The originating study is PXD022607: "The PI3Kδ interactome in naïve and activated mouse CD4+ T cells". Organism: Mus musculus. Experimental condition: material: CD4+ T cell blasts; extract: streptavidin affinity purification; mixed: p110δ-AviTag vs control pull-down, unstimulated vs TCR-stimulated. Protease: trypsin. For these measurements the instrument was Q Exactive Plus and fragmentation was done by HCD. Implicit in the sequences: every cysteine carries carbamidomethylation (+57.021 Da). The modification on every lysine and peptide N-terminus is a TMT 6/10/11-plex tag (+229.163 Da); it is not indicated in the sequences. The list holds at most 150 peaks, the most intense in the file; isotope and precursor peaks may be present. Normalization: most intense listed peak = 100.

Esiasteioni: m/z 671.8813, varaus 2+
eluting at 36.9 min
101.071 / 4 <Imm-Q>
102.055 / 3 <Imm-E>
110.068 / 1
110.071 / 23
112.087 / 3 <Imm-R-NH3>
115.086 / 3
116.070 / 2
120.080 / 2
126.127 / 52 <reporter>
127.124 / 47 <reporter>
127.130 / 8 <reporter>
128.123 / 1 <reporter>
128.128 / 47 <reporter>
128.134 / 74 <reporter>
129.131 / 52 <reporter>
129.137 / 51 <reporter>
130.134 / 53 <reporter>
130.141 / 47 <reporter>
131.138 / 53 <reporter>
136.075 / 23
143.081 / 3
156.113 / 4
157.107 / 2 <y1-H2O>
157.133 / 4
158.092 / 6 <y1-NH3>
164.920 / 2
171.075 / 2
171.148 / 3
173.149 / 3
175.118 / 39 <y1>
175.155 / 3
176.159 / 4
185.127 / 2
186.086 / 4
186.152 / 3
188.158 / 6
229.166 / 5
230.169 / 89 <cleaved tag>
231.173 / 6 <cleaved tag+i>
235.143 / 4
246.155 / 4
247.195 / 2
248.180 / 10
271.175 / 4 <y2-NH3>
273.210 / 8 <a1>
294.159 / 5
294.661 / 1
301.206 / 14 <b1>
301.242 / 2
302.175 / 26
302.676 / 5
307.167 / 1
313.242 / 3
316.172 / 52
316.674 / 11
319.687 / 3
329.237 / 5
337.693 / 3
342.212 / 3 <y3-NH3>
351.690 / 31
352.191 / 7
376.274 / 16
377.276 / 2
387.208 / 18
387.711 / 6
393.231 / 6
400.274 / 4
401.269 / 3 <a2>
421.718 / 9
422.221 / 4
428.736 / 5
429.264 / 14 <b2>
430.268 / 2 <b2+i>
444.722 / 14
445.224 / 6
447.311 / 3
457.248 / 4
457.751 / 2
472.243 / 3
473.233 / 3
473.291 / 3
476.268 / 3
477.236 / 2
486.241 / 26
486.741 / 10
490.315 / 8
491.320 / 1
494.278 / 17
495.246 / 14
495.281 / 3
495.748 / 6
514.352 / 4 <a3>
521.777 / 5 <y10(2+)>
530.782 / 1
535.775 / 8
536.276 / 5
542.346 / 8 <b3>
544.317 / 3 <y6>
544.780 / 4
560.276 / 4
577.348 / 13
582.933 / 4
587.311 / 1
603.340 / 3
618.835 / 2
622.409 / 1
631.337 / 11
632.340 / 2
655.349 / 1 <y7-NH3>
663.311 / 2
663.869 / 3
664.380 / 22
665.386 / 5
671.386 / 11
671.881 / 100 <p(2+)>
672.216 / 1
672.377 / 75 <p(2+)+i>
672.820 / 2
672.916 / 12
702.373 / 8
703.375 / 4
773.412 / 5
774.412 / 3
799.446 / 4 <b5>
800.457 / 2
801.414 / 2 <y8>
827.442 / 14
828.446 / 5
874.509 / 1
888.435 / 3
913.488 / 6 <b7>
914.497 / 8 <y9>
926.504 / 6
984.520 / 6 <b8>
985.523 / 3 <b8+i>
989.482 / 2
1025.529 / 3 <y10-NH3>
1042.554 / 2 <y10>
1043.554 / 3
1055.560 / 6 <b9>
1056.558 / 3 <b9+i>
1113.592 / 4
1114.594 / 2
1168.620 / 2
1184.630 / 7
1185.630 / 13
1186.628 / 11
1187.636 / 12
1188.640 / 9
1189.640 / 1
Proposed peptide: AQLEQGGAALR - very high
PTMs: only the fixed ones | Formula: C54[13C]4H100N17[15N]O18 | Intensity explained: 56% | Bonds covered: 8 of 10 | Source protein: Coiled-coil and C2 domain-containing protein 1A (Cc2d1a, Q8K1A6) | Location: 884-894 | Organism: Mus musculus | Residues whose order the peaks leave open: E4-Q5